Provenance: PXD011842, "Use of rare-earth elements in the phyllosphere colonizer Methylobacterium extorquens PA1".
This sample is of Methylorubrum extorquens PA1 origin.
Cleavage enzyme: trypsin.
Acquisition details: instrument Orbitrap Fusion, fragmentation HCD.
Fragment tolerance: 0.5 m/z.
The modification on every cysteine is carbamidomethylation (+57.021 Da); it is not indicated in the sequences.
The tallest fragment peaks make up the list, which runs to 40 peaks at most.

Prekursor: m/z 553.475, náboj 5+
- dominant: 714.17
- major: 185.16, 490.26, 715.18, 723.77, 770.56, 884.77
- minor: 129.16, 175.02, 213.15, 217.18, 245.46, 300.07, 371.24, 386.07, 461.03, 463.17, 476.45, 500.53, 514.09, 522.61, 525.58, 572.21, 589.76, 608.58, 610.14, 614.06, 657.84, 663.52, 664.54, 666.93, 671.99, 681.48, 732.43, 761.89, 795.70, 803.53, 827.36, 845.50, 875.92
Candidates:
#1 ASHPCQIMADLLTFEEHRGPIQGR	99%
Explained intensity: 40% | Cleavages seen: 10 of 23 | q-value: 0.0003 | Source protein: Ornithine carbamoyltransferase (argF, A0AAX3WCY3) | Location: 140-163 | Precursor neutral mass: 2762.339 Da | Stretches of unproven order: A1-Q6, I7-M8, H17-G23
Peak annotations:
ion	m/z
y1	175.02
y8++	461.03
b8++	463.17
y12+++	476.45
y13+++	514.09
y10++	589.76
y11++	663.52
b6	681.48
y12++	714.17
y13++	770.56
y14++	827.36
y15++	884.77